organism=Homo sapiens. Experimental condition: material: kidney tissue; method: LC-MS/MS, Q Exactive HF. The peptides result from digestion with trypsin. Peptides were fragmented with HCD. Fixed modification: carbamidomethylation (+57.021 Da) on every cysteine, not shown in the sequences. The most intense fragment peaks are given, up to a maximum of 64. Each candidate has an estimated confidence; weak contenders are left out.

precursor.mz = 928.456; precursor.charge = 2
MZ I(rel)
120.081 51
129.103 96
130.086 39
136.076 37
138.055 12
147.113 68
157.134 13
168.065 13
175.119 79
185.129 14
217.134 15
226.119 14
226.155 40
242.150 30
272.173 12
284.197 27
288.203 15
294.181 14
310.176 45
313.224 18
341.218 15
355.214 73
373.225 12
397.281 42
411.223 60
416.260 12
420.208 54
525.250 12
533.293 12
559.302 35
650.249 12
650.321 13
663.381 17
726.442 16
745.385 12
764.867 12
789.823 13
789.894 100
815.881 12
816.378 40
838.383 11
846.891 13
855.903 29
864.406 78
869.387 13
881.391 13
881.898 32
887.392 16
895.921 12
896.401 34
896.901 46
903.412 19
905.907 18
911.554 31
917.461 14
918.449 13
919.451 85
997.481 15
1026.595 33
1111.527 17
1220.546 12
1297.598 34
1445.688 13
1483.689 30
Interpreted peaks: 120.08 [imm. F], 129.10 [y1-H2O], 130.09 [y1-NH3], 136.08 [imm. Y], 147.11 [y1], 226.16 [b2], 310.18 [y2], 355.21 [b3-H2O], 373.23 [b3], 411.22 [y3], 559.30 [b4], 745.39 [b5], 764.87 [b12-H2O++], 815.88 [y12++], 846.89 [b13-NH3++], 864.41 [y13++], 869.39 [y7], 919.45 [precursor-H2O++], 997.48 [y8], 1111.53 [y9], 1297.60 [y10], 1445.69 [b11], 1483.69 [y11]
Interpretation: KPFWWNKEEAETYK (confident)
Formula: C89H122N20O24 | Calculated monoisotopic mass: 1854.8941 Da | Matched intensity: 48% | Cleavages seen: 10 of 13 | Organism: Homo sapiens